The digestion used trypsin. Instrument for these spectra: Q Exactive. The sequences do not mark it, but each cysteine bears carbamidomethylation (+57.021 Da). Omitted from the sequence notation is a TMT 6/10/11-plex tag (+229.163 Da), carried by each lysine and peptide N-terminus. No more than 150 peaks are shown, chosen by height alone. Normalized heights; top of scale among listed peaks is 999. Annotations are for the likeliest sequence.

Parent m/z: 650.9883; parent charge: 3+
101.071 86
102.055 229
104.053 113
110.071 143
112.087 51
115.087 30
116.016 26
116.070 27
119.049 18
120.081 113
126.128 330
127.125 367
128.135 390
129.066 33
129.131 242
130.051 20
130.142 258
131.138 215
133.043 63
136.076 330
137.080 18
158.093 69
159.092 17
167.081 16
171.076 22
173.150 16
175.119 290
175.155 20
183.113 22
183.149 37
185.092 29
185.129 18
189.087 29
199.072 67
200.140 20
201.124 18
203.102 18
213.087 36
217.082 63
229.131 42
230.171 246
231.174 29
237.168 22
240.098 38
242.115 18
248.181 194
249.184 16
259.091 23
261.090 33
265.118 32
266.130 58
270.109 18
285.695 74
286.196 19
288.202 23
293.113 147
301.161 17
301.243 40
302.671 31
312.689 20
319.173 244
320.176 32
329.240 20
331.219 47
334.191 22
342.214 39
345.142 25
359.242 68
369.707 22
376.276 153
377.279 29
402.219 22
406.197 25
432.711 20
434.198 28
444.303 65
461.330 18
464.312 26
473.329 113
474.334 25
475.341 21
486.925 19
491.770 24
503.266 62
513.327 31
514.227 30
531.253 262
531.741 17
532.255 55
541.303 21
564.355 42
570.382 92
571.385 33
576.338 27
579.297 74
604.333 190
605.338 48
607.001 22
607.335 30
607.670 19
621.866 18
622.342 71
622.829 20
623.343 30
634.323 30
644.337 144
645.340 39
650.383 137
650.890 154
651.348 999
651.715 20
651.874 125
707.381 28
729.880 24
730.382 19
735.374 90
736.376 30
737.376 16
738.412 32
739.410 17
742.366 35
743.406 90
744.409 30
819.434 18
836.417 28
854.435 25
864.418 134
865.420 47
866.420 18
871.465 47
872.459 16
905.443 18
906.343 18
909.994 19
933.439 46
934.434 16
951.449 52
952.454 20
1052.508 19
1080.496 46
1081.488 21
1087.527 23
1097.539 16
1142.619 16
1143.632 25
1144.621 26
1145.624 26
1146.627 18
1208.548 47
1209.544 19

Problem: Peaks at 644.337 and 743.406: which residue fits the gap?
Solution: The gap comes to 99.069. The residue that fits is valine (V), residue mass 99.068.

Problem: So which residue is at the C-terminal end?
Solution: Arginine, symbol R.

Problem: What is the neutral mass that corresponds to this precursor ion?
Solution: 1949.943 Da, from (m/z − 1.00728) × 3.

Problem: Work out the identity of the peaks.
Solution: 128.135: reporter, 127.125: reporter, 126.128: reporter, 175.119: y1, 531.253: y5, 130.142: reporter, 230.171: cleaved tag, 319.173: y3, 129.131: reporter, 102.055: imm(E), 131.138: reporter, 604.333: b3, 644.337: y6, 864.418: b5, 104.053: imm(M), 743.406: y7, 735.374: b4, 101.071: imm(Q), 158.093: y1-17, 444.303: b2, 133.043: imm(C(cam)), 266.130: y5^2+, 532.255: y5 isotope, 951.449: b6, 112.087: imm(R-17), 605.338: b3 isotope, 871.465: y8, 865.420: b5 isotope, 331.219: b1, 1208.548: b8, 933.439: b6-18, 1080.496: b7, 645.340: y6 isotope, 320.176: y3 isotope, 514.227: y5-17, 744.409: y7 isotope, 736.376: b4 isotope, 231.174: cleaved tag isotope, 434.198: y4, 836.417: a5, 707.381: a4, 576.338: a3, 854.435: y8-17, 345.142: internal-SEQ, 952.454: b6 isotope, 1209.544: b8 isotope, 866.420: b5 2nd isotope, 270.109: internal-PDG, 301.161: y3-18, 737.376: b4 2nd isotope

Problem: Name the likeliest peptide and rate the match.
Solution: TLCMESEQVLPDGSR
Reliability: high
Other candidates: nothing close

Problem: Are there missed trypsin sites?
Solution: Count: 0.

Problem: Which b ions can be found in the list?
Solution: b1, b2, b3, b4, b5, b6, b7 and b8.

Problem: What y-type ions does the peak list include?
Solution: y1, y3, y4, y5, y6, y7 and y8.